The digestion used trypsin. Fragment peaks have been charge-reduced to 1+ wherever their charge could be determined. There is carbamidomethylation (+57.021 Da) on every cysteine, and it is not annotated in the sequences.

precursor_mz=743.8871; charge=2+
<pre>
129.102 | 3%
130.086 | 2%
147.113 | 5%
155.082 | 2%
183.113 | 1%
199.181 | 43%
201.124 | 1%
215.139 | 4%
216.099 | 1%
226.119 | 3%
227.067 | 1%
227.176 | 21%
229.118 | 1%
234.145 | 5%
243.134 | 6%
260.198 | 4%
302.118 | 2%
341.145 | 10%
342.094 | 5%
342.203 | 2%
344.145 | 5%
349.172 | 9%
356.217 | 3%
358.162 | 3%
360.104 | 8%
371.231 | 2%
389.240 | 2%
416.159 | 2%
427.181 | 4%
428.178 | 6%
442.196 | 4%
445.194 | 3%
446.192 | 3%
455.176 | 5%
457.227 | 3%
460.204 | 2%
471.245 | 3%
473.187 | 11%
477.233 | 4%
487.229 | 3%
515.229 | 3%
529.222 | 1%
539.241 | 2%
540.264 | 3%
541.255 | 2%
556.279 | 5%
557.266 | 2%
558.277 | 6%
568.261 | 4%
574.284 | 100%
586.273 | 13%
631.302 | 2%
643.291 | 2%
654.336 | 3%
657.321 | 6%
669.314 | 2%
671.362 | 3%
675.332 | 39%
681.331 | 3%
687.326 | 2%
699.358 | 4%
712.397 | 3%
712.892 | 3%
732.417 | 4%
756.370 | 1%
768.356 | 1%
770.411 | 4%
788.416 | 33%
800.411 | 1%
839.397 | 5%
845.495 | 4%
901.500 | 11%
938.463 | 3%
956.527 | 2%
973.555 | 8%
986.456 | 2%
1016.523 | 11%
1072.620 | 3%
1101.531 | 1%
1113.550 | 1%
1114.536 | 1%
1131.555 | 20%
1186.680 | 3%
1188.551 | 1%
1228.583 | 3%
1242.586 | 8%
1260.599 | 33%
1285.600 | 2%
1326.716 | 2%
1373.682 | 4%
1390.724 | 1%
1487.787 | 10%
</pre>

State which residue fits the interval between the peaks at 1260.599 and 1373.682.
The gap comes to 113.083. The residue that fits is leucine or isoleucine (L/I), residue mass 113.084.

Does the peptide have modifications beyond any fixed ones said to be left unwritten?
Negative.

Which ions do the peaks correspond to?
574.284: y5, 199.181: a2, 675.332: y6, 788.416: y7, 1260.599: y11, 227.176: b2, 1131.555: y10, 586.273: b5, 1016.523: y9, 901.500: y8, 473.187: internal LEDD, 341.145: internal PQD, 349.172: y3, 360.104: internal EDD, 1242.586: y11-H2O, 243.134: internal LE, 428.178: internal PQDS, 657.321: y6-H2O, 558.277: a5, 234.145: y2, 556.279: y5-H2O, 342.094: internal EDD-H2O, 344.145: internal DDI, 147.113: y1, 442.196: internal TPQD, 215.139: internal LT, 568.261: b5-H2O, 699.358: b6, 1373.682: y12, 477.233: y4, 770.411: y7-H2O, 226.119: internal PQ, 471.245: b4, 358.162: internal LED, 356.217: b3, 129.102: y1-H2O, 457.227: internal DDIL, 671.362: a6, 460.204: y4-NH3, 342.203: internal DIL, 130.086: y1-NH3, 229.118: internal DI, 1113.550: y10-H2O, 1114.536: y10-NH3, 201.124: internal DI-CO

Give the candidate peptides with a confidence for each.
LLEDDILTPQDSK [very strong, 99%]

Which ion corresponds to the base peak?
The ion observed at m/z 574.284 is y5. It represents the last 5 residues (PQDSK), charge 1+.

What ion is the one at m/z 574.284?
m/z 574.284 is y5: the last 5 residues (PQDSK), charge 1+.

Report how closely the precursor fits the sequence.
The deviation from the calculated m/z of 743.8854 is +2.3 ppm.